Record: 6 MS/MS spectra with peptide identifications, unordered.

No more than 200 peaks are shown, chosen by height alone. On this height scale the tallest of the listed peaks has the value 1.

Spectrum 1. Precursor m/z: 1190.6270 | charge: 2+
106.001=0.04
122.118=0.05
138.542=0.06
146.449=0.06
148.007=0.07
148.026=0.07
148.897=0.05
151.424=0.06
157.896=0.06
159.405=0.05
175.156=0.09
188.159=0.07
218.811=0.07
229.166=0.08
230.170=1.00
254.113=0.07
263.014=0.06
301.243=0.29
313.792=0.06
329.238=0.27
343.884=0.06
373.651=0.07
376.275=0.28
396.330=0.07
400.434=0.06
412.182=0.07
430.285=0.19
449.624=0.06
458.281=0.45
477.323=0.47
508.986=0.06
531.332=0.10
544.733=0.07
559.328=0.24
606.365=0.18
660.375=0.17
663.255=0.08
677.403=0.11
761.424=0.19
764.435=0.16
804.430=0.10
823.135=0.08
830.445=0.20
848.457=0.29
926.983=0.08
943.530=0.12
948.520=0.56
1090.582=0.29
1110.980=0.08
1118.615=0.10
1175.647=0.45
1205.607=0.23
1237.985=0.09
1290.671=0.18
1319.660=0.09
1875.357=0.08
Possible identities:
1. [TMT6plex]-VETTTSLEN[Deamidated]GGLPSSAETK[TMT6plex]	99%
Assigned peaks: 230.170: tag ion | 301.243: a1+ | 329.238: b1+ | 376.275: y1+ | 430.285: a2+ | 458.281: b2+ | 477.323: y2+ | 531.332: a3+ | 559.328: b3+ | 606.365: y3+ | 660.375: b4+ | 677.403: y4+ | 761.424: b5+ | 764.435: y5+ | 830.445: b6-H2O+ | 848.457: b6+ | 943.530: b7-H2O+ | 948.520: y7+ | 1090.582: b8+ | 1118.615: y9+ | 1175.647: y10+ | 1205.607: b9+ | 1290.671: y11+ | 1319.660: b11+

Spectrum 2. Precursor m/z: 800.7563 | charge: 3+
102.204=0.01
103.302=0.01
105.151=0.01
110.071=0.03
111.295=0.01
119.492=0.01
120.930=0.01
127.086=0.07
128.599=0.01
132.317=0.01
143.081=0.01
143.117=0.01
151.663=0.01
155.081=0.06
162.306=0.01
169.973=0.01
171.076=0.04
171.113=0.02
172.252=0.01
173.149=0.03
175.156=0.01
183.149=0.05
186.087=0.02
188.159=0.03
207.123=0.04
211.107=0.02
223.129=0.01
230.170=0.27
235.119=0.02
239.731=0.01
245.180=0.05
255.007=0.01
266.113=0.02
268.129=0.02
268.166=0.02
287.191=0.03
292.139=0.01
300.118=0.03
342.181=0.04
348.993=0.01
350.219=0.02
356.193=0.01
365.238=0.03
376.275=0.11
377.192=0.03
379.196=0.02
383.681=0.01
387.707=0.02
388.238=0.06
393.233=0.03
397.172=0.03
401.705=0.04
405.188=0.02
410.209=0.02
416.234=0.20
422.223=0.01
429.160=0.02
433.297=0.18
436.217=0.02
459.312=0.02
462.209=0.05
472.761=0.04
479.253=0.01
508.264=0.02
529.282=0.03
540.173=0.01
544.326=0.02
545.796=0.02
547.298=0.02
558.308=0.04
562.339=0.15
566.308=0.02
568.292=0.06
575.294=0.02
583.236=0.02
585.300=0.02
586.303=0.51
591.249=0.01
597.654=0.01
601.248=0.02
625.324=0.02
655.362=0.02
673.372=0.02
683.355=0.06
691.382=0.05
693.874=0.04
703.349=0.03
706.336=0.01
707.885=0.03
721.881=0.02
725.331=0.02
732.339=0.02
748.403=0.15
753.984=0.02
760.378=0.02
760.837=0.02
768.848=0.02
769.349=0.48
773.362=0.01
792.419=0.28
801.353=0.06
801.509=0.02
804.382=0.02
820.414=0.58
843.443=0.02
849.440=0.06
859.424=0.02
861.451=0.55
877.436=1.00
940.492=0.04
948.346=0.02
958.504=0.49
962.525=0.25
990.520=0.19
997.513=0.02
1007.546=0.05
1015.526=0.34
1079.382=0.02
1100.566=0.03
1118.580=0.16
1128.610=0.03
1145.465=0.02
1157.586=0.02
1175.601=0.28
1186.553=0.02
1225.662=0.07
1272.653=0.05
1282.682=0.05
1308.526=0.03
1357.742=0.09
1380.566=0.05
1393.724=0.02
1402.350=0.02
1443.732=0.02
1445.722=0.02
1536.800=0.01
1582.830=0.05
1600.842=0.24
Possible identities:
1. [TMT6plex]-GEP[Oxidation]GPHGIQGPIGPP[Oxidation]GEEGK[TMT6plex]	90%
Assigned peaks: 110.071: immonium H | 127.086: internal GP-CO | 143.081: internal P[Oxidation]G-CO | 143.117: internal GI-CO | 155.081: internal GP | 171.076: internal P[Oxidation]G | 171.113: internal GI | 186.087: internal QG | 207.123: internal PH-CO | 211.107: internal PP[Oxidation] | 230.170: tag ion | 235.119: internal PH | 268.129: internal P[Oxidation]GP | 268.166: internal GPI | 287.191: b1+ | 292.139: internal GPH | 300.118: internal EP[Oxidation]G | 356.193: internal GIQG | 376.275: y1+ | 388.238: a2+ | 397.172: internal EP[Oxidation]GP | 401.705: b6-H2O++ | 405.188: internal P[Oxidation]GPH | 416.234: b2+ | 422.223: y6-H2O++ | 429.160: internal P[Oxidation]GEE | 433.297: y2+ | 462.209: internal P[Oxidation]GPHG | 508.264: y8++ | 529.282: b3+ | 544.326: y3-H2O+ | 558.308: a4+ | 562.339: y3+ | 568.292: b4-H2O+ | 575.294: internal P[Oxidation]GPHGI | 583.236: internal PP[Oxidation]GEEG | 586.303: b4+ | 655.362: a5+ | 673.372: y4-H2O+ | 683.355: b5+ | 691.382: y4+ | 721.881: b13++ | 748.403: y5+ | 792.419: a6+ | 820.414: b6+ | 843.443: y6-H2O+ | 849.440: a7+ | 859.424: b7-H2O+ | 861.451: y6+ | 877.436: b7+ | 940.492: y7-H2O+ | 958.504: y7+ | 962.525: a8+ | 990.520: b8+ | 997.513: y8-H2O+ | 1015.526: y8+ | 1100.566: b9-H2O+ | 1118.580: b9+ | 1128.610: y9+ | 1157.586: b10-H2O+ | 1175.601: b10+ | 1225.662: y10+ | 1272.653: b11+ | 1282.682: y11+ | 1393.724: y12-NH3+

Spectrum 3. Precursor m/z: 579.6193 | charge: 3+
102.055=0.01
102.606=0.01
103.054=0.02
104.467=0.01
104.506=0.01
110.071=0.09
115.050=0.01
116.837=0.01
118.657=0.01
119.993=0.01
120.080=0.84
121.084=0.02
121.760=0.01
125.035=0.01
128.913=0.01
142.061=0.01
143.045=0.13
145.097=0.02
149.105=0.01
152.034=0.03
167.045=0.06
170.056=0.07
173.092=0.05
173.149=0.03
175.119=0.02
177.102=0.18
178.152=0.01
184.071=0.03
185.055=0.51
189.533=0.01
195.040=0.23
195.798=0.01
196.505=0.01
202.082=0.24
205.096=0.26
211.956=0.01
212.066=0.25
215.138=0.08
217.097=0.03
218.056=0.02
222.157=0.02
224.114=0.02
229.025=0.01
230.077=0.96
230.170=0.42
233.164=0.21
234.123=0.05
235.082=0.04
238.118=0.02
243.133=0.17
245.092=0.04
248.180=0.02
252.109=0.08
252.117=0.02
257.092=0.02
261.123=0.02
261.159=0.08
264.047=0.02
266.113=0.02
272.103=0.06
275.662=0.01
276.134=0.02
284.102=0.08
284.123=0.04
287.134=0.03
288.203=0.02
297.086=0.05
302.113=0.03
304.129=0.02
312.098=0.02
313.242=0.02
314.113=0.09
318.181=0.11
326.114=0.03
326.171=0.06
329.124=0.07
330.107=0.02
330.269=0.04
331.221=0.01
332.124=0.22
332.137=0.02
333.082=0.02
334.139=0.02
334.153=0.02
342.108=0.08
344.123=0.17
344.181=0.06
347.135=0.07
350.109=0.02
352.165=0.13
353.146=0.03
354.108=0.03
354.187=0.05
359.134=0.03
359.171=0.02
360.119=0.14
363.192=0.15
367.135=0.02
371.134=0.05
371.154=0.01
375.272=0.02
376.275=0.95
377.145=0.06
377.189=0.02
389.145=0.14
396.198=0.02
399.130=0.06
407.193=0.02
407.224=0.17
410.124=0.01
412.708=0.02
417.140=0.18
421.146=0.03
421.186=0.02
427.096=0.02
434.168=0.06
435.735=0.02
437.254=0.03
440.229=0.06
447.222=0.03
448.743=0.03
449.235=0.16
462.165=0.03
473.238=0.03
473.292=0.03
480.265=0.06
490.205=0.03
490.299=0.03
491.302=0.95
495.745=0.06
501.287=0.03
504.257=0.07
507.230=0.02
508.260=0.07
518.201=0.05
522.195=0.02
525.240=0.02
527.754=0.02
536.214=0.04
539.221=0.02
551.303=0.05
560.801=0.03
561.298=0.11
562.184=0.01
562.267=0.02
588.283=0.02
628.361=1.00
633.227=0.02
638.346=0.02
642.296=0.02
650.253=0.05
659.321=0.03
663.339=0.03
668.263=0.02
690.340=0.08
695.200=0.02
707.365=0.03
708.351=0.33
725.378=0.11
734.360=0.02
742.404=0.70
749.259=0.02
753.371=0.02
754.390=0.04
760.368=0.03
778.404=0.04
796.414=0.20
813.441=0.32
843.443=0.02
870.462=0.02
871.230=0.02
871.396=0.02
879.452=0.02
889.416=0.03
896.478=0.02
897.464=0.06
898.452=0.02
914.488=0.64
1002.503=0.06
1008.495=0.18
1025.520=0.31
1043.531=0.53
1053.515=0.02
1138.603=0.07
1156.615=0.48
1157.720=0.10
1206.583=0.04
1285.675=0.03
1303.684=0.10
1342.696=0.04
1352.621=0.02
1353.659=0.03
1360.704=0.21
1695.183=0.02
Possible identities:
1. DNFGFIETANHDK[TMT6plex]	99%
Assigned peaks: 102.055: immonium E | 110.071: immonium H | 120.080: immonium F | 121.084: immonium F isotope | 145.097: internal TA-CO | 173.092: internal TA | 177.102: internal FG-CO | 202.082: a2+ | 205.096: internal FG | 212.066: b2-H2O+ | 215.138: internal IE-CO | 224.114: internal NH-CO | 230.077: b2+ | 230.170: tag ion | 233.164: internal FI-CO | 243.133: internal IE | 252.109: internal NH | 261.159: internal FI | 287.134: internal TAN | 318.181: internal GFI | 326.171: internal IET-H2O | 344.181: internal IET | 352.165: internal FGF | 359.134: b3-H2O+ | 360.119: b3-NH3+ | 363.192: y4-NH3++ | 367.135: internal NHD | 376.275: y1+ | 377.145: b3+ | 407.224: y5++ | 417.140: b4-NH3+ | 434.168: b4+ | 447.222: internal GFIE | 448.743: y6-H2O++ | 449.235: y6-NH3++ | 473.292: y2-H2O+ | 491.302: y2+ | 628.361: y3+ | 725.378: y4-NH3+ | 742.404: y4+ | 754.390: y11++ | 796.414: y5-NH3+ | 813.441: y5+ | 896.478: y6-H2O+ | 897.464: y6-NH3+ | 914.488: y6+ | 1025.520: y7-H2O+ | 1043.531: y7+ | 1138.603: y8-H2O+ | 1156.615: y8+ | 1285.675: y9-H2O+ | 1303.684: y9+ | 1342.696: y10-H2O+ | 1360.704: y10+

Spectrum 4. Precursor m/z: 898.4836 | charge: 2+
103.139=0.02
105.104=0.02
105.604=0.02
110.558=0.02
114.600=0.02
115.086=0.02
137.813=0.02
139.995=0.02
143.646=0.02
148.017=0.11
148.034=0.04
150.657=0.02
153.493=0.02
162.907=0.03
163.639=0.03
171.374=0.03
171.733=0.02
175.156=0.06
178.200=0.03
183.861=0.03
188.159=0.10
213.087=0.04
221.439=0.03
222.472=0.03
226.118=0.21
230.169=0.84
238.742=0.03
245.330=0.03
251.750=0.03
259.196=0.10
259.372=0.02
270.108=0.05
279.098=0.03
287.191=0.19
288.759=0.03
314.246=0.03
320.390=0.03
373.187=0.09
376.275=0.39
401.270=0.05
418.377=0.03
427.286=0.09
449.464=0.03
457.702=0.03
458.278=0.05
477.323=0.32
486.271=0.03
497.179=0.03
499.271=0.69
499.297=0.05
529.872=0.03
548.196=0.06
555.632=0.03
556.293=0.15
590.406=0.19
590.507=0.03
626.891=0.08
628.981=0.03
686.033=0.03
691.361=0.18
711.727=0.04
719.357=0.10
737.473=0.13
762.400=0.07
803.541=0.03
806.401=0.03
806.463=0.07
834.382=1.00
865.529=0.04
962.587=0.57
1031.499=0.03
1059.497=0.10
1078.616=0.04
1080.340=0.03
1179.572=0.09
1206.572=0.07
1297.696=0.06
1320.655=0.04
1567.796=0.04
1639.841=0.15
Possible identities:
1. [TMT6plex]-GPN[Deamidated]GYDPQFITK[TMT6plex]	98%
Assigned peaks: 213.087: internal PN[Deamidated] | 226.118: internal PQ | 230.169: tag ion | 259.196: a1+ | 270.108: internal PN[Deamidated]G | 279.098: internal YD | 287.191: b1+ | 373.187: internal PQF | 376.275: y1+ | 477.323: y2+ | 486.271: internal PQFI | 499.271: b3+ | 548.196: internal PN[Deamidated]GYD | 556.293: b4+ | 590.406: y3+ | 691.361: a5+ | 719.357: b5+ | 737.473: y4+ | 834.382: b6+ | 865.529: y5+ | 962.587: y6+ | 1031.499: a8+ | 1059.497: b8+ | 1206.572: b9+ | 1297.696: y9+

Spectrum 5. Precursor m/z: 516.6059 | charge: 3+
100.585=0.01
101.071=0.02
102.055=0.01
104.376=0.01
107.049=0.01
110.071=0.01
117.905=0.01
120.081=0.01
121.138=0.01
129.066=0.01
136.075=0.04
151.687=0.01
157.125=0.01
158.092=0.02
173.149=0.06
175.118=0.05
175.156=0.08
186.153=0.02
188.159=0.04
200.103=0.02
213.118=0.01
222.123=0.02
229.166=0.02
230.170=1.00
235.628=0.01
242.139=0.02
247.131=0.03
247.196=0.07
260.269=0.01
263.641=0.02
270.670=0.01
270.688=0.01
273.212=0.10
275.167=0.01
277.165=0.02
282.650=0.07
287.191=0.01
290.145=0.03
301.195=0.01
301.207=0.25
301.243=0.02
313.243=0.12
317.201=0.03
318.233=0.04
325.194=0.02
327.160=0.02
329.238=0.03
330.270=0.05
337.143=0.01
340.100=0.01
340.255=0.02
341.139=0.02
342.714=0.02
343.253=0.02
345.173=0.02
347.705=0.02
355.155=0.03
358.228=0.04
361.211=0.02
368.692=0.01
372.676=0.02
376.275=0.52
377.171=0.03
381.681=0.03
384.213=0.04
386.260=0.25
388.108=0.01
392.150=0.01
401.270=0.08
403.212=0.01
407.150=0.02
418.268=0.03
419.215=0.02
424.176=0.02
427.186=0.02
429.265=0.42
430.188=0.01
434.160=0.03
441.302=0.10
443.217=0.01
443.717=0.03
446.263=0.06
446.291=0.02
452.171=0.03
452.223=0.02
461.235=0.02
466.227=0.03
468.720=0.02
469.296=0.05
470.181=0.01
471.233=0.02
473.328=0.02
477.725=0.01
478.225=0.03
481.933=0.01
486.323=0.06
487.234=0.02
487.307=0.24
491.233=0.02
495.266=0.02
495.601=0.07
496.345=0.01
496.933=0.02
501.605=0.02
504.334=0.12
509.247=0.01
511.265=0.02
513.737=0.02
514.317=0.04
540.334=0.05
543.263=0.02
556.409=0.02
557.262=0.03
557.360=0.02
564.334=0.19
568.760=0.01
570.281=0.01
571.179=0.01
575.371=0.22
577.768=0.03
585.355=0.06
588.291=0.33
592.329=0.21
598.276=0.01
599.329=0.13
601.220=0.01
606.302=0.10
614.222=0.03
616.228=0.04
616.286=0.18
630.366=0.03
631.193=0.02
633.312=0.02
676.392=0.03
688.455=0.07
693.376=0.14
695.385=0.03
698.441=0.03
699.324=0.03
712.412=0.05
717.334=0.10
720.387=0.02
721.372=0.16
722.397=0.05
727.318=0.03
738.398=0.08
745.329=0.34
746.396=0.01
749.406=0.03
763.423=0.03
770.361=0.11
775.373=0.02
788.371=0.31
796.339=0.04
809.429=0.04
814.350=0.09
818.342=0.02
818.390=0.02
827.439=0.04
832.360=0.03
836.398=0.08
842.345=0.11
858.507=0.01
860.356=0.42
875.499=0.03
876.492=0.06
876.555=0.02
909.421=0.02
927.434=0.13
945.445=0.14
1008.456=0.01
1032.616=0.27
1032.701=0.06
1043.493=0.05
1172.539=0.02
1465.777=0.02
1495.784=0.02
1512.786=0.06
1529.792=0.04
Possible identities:
1. [TMT6plex]-AQYEDIAQK[TMT6plex] and an aluminium ion in place of three protons (+23.958 Da), position not fixed by the fragments	90%
Assigned peaks: 101.071: immonium Q | 102.055: immonium E | 136.075: immonium Y | 230.170: tag ion | 273.212: a1+ | 301.207: b1+ | 376.275: y1+ | 401.270: a2+ | 429.265: b2+ | 452.171: internal D[Cation:Al]IAQ | 486.323: y2-H2O+ | 487.307: y2-NH3+ | 504.334: y2+ | 557.360: y3-H2O+ | 564.334: a3+ | 575.371: y3+ | 592.329: b3+ | 688.455: y4+ | 693.376: a4+ | 721.372: b4+ | 809.429: y5-H2O+ | 827.439: y5+ | 832.360: a5+ | 842.345: b5-H2O+ | 860.356: b5+ | 1172.539: b8+

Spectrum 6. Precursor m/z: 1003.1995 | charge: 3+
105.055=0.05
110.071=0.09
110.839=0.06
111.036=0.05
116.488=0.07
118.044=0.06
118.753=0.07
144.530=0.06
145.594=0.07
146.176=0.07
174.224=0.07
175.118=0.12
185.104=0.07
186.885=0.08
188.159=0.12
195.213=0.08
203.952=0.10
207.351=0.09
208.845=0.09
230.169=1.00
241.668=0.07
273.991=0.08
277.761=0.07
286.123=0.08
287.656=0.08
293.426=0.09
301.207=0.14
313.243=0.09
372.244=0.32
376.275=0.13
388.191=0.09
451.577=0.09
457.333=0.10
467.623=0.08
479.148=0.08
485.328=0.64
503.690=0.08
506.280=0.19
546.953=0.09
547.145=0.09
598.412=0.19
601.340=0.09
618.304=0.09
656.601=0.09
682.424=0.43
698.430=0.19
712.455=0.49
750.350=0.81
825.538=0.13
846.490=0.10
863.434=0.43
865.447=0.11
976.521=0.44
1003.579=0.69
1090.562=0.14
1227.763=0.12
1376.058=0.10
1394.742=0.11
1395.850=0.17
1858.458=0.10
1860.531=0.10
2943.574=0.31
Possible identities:
1. [TMT6plex]-FEEDIINSM[Oxidation]SNSPATSK[TMT6plex]PPVTLR	90%
Assigned peaks: 175.118: y1+ | 230.169: tag ion | 506.280: b2+ | 682.424: y6+ | 698.430: y11++ | 750.350: b4+ | 863.434: b5+ | 976.521: b6+ | 1090.562: b7+ | 1227.763: y9+ | 1395.850: y11+

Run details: The sample was obtained from Mus musculus. enzyme=trypsin. MS used: Orbitrap Fusion Lumos.